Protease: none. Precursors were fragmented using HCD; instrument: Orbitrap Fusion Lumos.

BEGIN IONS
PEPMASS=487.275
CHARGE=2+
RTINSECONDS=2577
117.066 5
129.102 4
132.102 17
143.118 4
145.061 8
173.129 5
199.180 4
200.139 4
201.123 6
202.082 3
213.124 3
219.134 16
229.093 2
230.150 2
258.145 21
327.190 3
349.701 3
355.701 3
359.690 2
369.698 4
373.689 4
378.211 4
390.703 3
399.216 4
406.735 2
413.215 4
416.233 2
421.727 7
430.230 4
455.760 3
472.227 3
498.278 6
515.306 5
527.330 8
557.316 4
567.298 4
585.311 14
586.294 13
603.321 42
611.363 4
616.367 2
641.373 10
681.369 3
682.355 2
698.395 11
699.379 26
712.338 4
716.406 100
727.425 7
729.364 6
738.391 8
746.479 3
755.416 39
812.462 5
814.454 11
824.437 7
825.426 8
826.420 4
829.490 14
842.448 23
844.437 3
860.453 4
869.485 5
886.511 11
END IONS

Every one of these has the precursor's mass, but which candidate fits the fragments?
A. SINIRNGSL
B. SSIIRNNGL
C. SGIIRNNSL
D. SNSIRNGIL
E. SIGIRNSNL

C fits best. Matched ions (b and y): 10 for A, 4 for B, 14 for C, 6 for D and 10 for E.

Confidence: 99%
Ions assigned: y1 132.102, y2 219.134, y5 603.321, y6 716.406, y7 829.490, y8 886.511, b2 145.061, b3 258.145, b5 527.330, b6 641.373, b7 755.416, b7(2+) 378.211, b8 842.448, b8(2+) 421.727, y2-H2O 201.123, y5-H2O 585.311, y5-NH3 586.294, y6-H2O 698.395, y6-NH3 699.379, y6-H2O(2+) 349.701, y7-NH3 812.462, y7-NH3(2+) 406.735, y8-NH3 869.485, b7-NH3 738.391, b7-NH3(2+) 369.698, b8-H2O 824.437, b8-NH3 825.426, b8-NH3(2+) 413.215, a2 117.066, a3 230.150, a7 727.425, a8 814.454, NS internal 202.082, NN internal 229.093, RNNS internal 472.227, IRNN internal 498.278